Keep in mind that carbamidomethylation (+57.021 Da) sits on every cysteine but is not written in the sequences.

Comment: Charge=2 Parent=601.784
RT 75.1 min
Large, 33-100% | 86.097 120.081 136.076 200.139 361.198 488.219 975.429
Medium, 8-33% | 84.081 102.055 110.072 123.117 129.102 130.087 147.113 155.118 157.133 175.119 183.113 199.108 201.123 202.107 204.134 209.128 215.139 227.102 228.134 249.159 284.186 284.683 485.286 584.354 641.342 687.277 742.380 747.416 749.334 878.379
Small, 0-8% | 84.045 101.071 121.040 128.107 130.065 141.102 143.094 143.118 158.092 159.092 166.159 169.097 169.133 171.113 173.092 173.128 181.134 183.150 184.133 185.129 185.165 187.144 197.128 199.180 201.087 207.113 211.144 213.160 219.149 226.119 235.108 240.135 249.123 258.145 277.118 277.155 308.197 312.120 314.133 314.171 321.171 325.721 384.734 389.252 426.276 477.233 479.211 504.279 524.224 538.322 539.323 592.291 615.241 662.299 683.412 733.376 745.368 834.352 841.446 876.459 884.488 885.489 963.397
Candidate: NLPESWDWR
Chance of being right: 0.99
Lower-ranked matches: -
Chemical formula: C55H75N15O16; Bonds covered: 6 of 8; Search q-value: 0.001; Protein's organism: Mus musculus; Observed mass: 1201.553 Da; Specificity: one end was not made by the enzyme; Order not fixed by the main ion series: N1-L2, W6-D7
What each peak is: 175.119 [y(1)], 361.198 [y(2)], 662.299 [y(4)], 749.334 [y(5)], 878.379 [y(6)], 975.429 [y(7)], 488.219 [y(7)++], 228.134 [b(2)], 158.092 [y(1)-NH3], 479.211 [y(7)-H2O++], 200.139 [a(2)], 314.133 [internal-PES], 615.241 [internal-PESWD], 84.045 [immonium E-H2O], 86.097 [immonium L/I], 102.055 [immonium E], 159.092 [immonium W]

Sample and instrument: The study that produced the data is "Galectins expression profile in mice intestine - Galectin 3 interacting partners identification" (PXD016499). The sample was taken from Mus musculus. Experimental condition: strain: C57BL/6; material: jejunum enterocytes. Proteolytic enzyme: trypsin. Peptides were fragmented with HCD.